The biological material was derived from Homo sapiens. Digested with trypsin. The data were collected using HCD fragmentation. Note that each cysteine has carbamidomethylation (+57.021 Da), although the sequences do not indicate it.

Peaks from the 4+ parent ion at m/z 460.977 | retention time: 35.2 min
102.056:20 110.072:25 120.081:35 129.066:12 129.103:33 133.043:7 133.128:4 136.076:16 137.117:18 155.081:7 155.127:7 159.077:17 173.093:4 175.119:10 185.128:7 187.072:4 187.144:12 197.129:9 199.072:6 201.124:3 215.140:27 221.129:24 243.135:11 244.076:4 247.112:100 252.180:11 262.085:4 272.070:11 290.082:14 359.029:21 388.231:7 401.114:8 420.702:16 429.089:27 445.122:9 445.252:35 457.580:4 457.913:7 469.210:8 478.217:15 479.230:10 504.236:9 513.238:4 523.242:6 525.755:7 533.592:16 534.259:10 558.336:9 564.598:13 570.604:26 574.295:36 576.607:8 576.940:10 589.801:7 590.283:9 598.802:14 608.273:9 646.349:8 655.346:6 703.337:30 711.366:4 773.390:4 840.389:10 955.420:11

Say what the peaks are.
y1 +R at 175.119, y3 +VN at 388.231, y5 +GE at 574.295, y6 +E at 703.337, y7 +H at 840.389, y7²⁺ at 420.702, y8 +N[Deamidated] at 955.420, y8²⁺ at 478.217, y10²⁺ +KI at 598.802, y11²⁺ +I at 655.346, y13³⁺ +CE at 533.592, y14³⁺ +E at 576.607, b2 +IE at 243.135, b6 at 773.390, y8-H2O²⁺ at 469.210, y9-H2O²⁺ at 525.755, y10-H2O²⁺ at 589.801, y11-H2O²⁺ at 646.349, a2 at 215.140, E immonium at 102.056, H immonium at 110.072, C(cam) immonium at 133.043, y14³⁺ 13C at 576.940

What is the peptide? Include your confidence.
1. IECEIKIN[Deamidated]HEGEVNR | 99%

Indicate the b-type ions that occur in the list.
b2 and b6.

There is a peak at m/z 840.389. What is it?
The ion at m/z 840.389 is y7, corresponding to the last 7 residues (HEGEVNR), charge 1+.

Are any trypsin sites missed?
Missed sites: 1, after K6.